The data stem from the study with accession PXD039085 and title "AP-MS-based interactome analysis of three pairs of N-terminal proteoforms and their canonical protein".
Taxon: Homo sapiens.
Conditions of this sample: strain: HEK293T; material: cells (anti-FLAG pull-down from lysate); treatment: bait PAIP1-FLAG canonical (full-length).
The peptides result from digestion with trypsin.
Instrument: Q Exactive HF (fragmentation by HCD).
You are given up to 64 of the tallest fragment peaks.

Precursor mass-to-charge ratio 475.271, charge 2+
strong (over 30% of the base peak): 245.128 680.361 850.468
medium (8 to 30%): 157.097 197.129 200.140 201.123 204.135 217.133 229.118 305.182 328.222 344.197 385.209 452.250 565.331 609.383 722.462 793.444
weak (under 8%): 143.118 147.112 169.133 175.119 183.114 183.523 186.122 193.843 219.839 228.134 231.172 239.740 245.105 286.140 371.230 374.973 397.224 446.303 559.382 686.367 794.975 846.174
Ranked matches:
- VGIDIFTGK, 0.99
Explained intensity: 60%
Backbone bonds with an ion: 8 of 8
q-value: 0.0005
Termini: one end was not made by the enzyme
Order not fixed by the main ion series: none
Matched peaks: 147.112 [y1], 157.097 [b2], 186.122 [y2-H2O], 201.123 [internal ID-CO], 204.135 [y2], 229.118 [internal ID], 286.140 [internal GID], 305.182 [y3], 385.209 [b4], 397.224 [y7^2], 452.250 [y4], 565.331 [y5], 680.361 [y6], 793.444 [y7], 850.468 [y8]